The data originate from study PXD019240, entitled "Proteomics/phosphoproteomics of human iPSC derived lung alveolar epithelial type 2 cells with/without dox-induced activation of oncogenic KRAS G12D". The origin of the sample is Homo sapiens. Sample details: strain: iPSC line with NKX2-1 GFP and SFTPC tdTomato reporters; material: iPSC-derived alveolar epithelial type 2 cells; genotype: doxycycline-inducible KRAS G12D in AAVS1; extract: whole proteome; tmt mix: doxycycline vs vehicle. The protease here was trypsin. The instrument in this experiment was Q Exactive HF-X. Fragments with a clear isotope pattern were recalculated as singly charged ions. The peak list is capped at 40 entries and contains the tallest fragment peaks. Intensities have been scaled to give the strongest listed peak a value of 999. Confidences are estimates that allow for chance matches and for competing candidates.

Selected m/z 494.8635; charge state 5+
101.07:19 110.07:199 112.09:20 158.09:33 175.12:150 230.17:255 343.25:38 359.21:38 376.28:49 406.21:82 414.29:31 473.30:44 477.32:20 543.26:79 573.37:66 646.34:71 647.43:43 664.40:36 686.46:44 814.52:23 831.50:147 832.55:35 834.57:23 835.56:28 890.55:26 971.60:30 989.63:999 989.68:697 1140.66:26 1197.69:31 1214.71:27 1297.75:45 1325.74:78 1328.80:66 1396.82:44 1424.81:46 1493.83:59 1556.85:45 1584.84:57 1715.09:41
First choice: [+229.1629]-MGIDHK[+229.1629]GQVC[+57.0215]VMIHSGSR
Est. probability: 99%
PTMs: a TMT 6/10/11-plex tag on the N-terminus, a TMT 6/10/11-plex tag on K6 and carbamidomethylation on C10
Formula: C98[13C]8H178N30[15N]2O29S3
Theoretical neutral mass: 2469.2809 Da
Mass error: +0.1 ppm
Intensity explained: 33%
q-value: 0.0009
Observed mass: 2469.281 Da
Interpreted peaks:
Q immonium 101.07
H immonium 110.07
R-NH3 immonium 112.09
y1-NH3 158.09
y1 175.12
whole tag 230.17
y4 406.21
y5 543.26
b4 646.34
b6 1140.66
b7 1197.69
a8 1297.75
b8 1325.74
a9 1396.82
b9 1424.81
a10 1556.85
b10 1584.84